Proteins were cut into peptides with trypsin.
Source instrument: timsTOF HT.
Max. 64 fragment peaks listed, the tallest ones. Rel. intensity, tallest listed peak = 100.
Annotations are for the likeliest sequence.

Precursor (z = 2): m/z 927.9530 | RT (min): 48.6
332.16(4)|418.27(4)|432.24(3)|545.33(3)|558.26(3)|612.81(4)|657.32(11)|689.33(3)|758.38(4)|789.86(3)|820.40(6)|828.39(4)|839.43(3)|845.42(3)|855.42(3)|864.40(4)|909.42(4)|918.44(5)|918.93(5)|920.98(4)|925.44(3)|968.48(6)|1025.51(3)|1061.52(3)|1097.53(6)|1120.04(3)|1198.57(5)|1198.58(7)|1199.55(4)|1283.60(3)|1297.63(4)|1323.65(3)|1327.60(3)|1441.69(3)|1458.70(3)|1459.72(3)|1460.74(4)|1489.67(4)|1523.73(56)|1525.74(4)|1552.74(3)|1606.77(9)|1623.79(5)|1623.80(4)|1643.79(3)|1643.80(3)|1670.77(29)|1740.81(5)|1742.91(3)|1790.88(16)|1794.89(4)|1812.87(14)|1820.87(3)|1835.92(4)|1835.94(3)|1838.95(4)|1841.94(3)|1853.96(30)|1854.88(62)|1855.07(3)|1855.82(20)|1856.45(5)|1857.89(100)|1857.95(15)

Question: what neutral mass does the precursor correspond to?
M = (m/z − 1.00728) × 2 = 1853.891 Da.

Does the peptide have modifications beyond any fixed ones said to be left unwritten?
Yes. The peptide carries the following: oxidation on M3 and oxidation on M10.

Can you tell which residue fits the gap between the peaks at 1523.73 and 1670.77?
Measured gap 147.04 versus residue mass 147.04: a match to methionine (M) with oxidation.

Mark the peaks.
y4 (432.24), y5 (545.33), y7 (839.43), y8 (968.48), y9 (1097.53), y10 (1198.57), y11 (1297.63), y13 (1523.73), y14 (1670.77), b3 (332.16), b5 (558.26), b6 (657.32), b7 (758.38), y14-CH4SO (1606.77), prec-H2O^2 (918.93), prec (1854.88)

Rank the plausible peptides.
LAM[+15.9949]PEVTEEM[+15.9949]FLDGLK - 99%

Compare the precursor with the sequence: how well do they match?
Calculated m/z 927.9468 implies an error of +6.7 ppm.

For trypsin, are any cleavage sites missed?
Zero.